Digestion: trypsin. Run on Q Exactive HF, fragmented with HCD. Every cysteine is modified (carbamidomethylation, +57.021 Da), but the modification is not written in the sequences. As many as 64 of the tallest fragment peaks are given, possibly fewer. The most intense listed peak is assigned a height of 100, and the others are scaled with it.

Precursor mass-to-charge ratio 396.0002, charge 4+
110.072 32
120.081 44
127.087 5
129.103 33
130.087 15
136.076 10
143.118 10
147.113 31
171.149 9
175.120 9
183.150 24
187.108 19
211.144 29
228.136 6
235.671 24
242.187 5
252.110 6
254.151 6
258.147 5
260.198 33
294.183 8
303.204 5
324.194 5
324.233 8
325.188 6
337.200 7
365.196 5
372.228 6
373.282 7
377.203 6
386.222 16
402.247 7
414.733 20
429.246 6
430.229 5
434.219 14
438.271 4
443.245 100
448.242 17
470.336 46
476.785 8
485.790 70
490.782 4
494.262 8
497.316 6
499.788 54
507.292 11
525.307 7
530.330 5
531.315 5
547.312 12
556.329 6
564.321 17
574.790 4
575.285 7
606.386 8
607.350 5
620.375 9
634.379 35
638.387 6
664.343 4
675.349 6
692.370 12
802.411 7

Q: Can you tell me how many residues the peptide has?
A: 15 residues long.

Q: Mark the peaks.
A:
| m/z | ion |
|---|---|
| 147.113 | y1 +K |
| 260.198 | y2 +L |
| 373.282 | y3 +I |
| 470.336 | y4 +P |
| 235.671 | y4^2+ |
| 497.316 | b5 |
| 634.379 | b6 +H |
| 386.222 | b7^2+ +H |
| 414.733 | b8^2+ +G |
| 443.245 | b9^2+ +G |
| 499.788 | b10^2+ +L |
| 556.329 | b11^2+ +L |
| 129.103 | y1-H2O |
| 130.087 | y1-NH3 |
| 242.187 | y2-H2O |
| 490.782 | b10-H2O^2+ |
| 606.386 | a6 |
| 183.150 | int(LP-CO) |
| 211.144 | int(LP) |
| 228.136 | int(GIG) |
| 252.110 | int(HGG) |
| 365.196 | int(HGGL) |
| 110.072 | H immonium |

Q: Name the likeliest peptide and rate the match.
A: {"RGIGIHHGGLLPILK": "very strong"}

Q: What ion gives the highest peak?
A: The identity of the m/z 443.245 peak is b9^2+: the first 9 residues (RGIGIHHGG), charge 2+.